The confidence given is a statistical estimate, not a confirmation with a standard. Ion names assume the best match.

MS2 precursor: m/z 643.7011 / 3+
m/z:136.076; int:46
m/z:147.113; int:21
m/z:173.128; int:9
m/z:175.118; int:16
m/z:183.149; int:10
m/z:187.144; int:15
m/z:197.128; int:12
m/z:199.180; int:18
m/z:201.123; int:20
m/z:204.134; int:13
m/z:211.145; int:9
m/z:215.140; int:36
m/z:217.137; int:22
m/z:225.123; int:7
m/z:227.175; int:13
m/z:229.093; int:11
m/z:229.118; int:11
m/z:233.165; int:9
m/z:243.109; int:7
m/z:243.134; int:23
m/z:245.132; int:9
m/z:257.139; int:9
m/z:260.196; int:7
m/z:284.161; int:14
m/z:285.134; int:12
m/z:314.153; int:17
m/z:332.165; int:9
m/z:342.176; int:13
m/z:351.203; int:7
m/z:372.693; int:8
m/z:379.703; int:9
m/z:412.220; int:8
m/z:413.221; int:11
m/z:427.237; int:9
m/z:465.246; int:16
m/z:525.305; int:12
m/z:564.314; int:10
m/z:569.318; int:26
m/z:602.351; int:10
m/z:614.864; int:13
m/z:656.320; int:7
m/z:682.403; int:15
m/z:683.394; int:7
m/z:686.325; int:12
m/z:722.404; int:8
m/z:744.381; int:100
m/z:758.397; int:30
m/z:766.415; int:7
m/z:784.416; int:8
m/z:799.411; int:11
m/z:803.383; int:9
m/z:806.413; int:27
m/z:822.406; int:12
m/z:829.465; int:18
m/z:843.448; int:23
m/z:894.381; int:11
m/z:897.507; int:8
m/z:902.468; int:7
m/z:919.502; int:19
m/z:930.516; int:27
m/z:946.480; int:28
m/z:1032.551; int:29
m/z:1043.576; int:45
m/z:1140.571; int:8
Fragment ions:
| m/z | ion |
|---|---|
| 187.144 | a2 |
| 197.128 | b2-H2O |
| 204.134 | y2 |
| 215.140 | b2 |
| 284.161 | b3-H2O |
| 351.203 | y3 |
| 465.246 | y4 |
| 564.314 | y5 |
| 722.404 | y14++ |
| 766.415 | b9-H2O |
| 784.416 | b9 |
| 806.413 | y7 |
| 897.507 | b10 |
| 902.468 | y8-NH3 |
| 919.502 | y8 |
First choice: LTSIAPGSGLLLNQVNFKG
Probability correct: 0.99
Modifications: none | Calculated monoisotopic mass: 1928.0731 Da | Share of listed intensity explained: 20% | Backbone bonds with an ion: 10 of 18

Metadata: Sample organism: Maribacter sp. MAR_2009_72. The sample: strain: MAR_2009_72 (DSM 29384); material: cells; medium: HaHa_100V with 0.3 g/L casamino acids; treatment: galactose; dose: 2 g/L; time: harvest at OD600 0.25. The protein sample was treated with trypsin for digestion. Mass spectrometer Q Exactive HF, fragmentation HCD.